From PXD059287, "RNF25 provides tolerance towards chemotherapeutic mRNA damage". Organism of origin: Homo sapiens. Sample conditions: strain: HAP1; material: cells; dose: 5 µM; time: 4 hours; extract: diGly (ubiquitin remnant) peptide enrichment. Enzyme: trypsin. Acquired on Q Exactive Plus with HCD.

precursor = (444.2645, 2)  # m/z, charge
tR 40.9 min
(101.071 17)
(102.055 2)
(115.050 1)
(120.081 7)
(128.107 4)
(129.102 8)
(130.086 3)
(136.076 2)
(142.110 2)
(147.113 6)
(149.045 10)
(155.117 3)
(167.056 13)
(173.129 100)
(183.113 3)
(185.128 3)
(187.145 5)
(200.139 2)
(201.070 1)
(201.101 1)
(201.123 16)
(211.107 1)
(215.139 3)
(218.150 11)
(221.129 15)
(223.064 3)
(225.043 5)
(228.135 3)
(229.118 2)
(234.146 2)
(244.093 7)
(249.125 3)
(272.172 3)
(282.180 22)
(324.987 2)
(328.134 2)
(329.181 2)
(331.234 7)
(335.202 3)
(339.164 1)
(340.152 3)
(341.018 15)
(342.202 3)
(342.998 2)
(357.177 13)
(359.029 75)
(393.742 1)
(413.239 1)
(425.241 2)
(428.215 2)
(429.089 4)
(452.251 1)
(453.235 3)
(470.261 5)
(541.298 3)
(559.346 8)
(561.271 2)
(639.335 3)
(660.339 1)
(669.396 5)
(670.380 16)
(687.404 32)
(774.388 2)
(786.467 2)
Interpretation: TVQDLLAK
Certainty: 99%
Molecular formula: C39H70N10O13
Share of listed intensity explained: 55%
Backbone bonds with an ion: 6 of 7
Neutral mass: 886.514 Da
Stretches of unproven order: D4-L5
Peaks accounted for:
- 101.071: immonium Q
- 129.102: y1-H2O
- 130.086: y1-NH3
- 147.113: y1
- 173.129: a2
- 183.113: b2-H2O
- 185.128: internal LA
- 200.139: y2-H2O
- 201.123: b2
- 218.150: y2
- 228.135: internal VQ
- 229.118: internal DL
- 244.093: internal QD
- 329.181: b3
- 331.234: y3
- 335.202: y6-H2O^2+
- 342.202: internal DLL
- 357.177: internal QDL
- 393.742: y7^2+
- 413.239: internal DLLA
- 470.261: internal QDLL
- 559.346: y5
- 669.396: y6-H2O
- 670.380: b6
- 687.404: y6
- 786.467: y7